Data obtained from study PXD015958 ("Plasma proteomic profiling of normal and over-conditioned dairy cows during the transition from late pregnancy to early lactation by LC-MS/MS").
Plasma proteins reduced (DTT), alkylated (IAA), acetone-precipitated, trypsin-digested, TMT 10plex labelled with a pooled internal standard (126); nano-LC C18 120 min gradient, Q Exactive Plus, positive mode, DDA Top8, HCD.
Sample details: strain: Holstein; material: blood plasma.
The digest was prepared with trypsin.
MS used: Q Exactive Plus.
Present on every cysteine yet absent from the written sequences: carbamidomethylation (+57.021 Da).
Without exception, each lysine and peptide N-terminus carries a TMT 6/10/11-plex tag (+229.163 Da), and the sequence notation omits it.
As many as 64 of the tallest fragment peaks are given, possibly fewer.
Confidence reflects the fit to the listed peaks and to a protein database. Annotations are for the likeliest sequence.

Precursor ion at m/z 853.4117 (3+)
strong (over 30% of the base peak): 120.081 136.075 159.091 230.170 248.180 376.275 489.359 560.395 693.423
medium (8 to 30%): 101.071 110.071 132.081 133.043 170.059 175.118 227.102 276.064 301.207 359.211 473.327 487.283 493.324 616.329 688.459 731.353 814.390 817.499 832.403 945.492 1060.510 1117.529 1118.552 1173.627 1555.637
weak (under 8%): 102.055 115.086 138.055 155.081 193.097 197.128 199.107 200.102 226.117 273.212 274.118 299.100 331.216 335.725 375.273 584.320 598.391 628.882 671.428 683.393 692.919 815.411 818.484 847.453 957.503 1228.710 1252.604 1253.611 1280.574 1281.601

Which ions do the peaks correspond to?
imm. Q = 101.071, imm. E = 102.055, imm. C(cam) = 133.043, imm. Y = 136.075, imm. W = 159.091, internal QA = 200.102, whole tag = 230.170, a1 = 273.212, internal CD = 276.064, b1 = 301.207, y1 = 376.275, b2 = 487.283, y2 = 489.359, y3 = 560.395, b3 = 616.329, y4-NH3 = 671.428, y4 = 688.459, b4 = 731.353, b5-H2O = 814.390, y5 = 817.499, b5 = 832.403, b6 = 945.492, b7 = 1060.510, b8 = 1117.529, b11 = 1555.637

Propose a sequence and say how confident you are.
AWEDTLDGYCDWEQAIK, 99%

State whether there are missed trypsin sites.
None present.

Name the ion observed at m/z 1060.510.
m/z 1060.510 is labelled b7, which refers to the first 7 residues (AWEDTLD), charge 1+.